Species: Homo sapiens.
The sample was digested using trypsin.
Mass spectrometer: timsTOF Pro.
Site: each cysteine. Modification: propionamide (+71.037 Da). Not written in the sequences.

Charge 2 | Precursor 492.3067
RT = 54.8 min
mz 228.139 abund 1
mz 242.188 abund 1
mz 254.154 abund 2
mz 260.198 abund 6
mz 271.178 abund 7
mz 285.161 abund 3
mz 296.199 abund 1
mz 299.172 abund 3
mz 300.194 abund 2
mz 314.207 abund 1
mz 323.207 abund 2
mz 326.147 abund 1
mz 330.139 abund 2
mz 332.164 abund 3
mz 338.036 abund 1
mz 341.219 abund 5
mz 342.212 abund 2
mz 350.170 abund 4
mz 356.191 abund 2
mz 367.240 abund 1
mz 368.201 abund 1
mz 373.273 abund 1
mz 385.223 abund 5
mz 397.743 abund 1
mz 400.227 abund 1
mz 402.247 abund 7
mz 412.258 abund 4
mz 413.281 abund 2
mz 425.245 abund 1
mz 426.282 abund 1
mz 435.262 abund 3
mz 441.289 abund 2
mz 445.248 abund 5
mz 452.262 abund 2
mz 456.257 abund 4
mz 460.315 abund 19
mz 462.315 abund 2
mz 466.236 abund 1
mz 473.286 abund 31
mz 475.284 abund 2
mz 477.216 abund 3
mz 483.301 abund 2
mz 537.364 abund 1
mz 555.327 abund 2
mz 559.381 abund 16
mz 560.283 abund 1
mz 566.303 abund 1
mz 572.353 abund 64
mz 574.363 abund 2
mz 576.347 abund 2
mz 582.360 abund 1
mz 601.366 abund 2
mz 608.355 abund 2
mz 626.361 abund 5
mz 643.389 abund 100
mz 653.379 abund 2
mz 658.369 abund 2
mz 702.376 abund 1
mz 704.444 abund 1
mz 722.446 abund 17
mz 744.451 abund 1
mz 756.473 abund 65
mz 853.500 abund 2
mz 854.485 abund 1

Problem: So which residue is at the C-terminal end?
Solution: Arginine (R).

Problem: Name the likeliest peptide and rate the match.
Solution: GGILAVANIR
Conf.: confident, 99%

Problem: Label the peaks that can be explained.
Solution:
mz,ion
271.178,y2-NH3+
299.172,int(ANI)
323.207,b4-H2O+
341.219,b4+
356.191,int(AVAN)
385.223,y3-NH3+
402.247,y3+
412.258,b5+
456.257,y4-NH3+
473.286,y4+
483.301,precursor-H2O++
555.327,y5-NH3+
572.353,y5+
582.360,b7+
626.361,y6-NH3+
643.389,y6+
756.473,y7+

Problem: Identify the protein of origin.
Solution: Prolyl endopeptidase (PREP, P48147), residues 496 to 505.

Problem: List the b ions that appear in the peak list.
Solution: b4, b5 and b7.

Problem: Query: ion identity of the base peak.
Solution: The peak at m/z 643.389 is y6+: the last 6 residues (AVANIR), charge 1+.

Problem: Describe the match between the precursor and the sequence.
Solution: m/z (calc) = 492.3035; error = +6.6 ppm.